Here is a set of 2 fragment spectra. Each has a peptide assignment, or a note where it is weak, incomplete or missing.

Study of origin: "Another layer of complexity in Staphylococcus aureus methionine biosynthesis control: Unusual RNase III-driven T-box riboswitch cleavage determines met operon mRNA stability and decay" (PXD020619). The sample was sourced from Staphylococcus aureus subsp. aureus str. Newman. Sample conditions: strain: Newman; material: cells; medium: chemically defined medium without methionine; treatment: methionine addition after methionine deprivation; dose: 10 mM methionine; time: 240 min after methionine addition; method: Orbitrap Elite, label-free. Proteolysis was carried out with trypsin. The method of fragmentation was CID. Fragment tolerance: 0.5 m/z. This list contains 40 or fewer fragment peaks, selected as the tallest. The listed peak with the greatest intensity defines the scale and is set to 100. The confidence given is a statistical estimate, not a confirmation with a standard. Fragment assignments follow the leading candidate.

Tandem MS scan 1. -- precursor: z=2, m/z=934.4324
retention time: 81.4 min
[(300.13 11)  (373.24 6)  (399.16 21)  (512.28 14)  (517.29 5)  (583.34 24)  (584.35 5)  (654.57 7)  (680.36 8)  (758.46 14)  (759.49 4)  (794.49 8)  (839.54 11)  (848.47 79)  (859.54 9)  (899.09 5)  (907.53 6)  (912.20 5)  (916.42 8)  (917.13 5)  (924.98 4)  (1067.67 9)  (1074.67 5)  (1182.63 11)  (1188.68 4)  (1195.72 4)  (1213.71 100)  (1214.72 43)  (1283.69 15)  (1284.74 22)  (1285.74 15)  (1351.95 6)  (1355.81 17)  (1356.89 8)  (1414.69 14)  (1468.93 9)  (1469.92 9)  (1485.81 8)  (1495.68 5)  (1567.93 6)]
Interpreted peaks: y3+ (373.24); y5+ (517.29); y6+ (680.36); y7+ (794.49); y15-H2O++ (839.54); y15++ (848.47); y16++ (899.09); y8+ (907.53); y9+ (1067.67); b10+ (1074.67); y10+ (1182.63); b11+ (1188.68); y11+ (1283.69); y12+ (1414.69); y13+ (1485.81); b14+ (1495.68)
Top hit: ATPLAMTDC(+57.02)LNYGSPEK
Confidence: 0.99

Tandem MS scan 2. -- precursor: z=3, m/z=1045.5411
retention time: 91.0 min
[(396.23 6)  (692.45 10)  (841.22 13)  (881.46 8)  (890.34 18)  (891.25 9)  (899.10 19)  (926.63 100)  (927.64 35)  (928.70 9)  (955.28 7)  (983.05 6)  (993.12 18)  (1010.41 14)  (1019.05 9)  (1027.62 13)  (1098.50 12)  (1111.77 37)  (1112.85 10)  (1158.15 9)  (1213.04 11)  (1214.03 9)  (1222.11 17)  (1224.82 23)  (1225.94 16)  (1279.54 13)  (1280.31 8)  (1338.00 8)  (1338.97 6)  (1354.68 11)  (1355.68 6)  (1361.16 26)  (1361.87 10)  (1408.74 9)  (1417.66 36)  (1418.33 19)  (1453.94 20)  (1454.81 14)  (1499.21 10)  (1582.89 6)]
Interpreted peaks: b3-H2O+ (396.23); b5+ (692.45); b15++ (899.10); y9+ (926.63); y9+ isotope (927.64); y18++ (955.28); y19-H2O++ (1010.41); y19++ (1019.05); b8+ (1098.50); y21++ (1158.15); y22++ (1222.11); b10+ (1354.68); b10+ isotope (1355.68); y24++ (1361.16); y25++ (1417.66); b11+ (1453.94); b11+ isotope (1454.81); y26++ (1499.21)
Top hit: HYLYDQYDQQVGANTIIK(+58.01)PGLQASVVR
Confidence: 0.75
Other contenders: another sequence or form - 0.25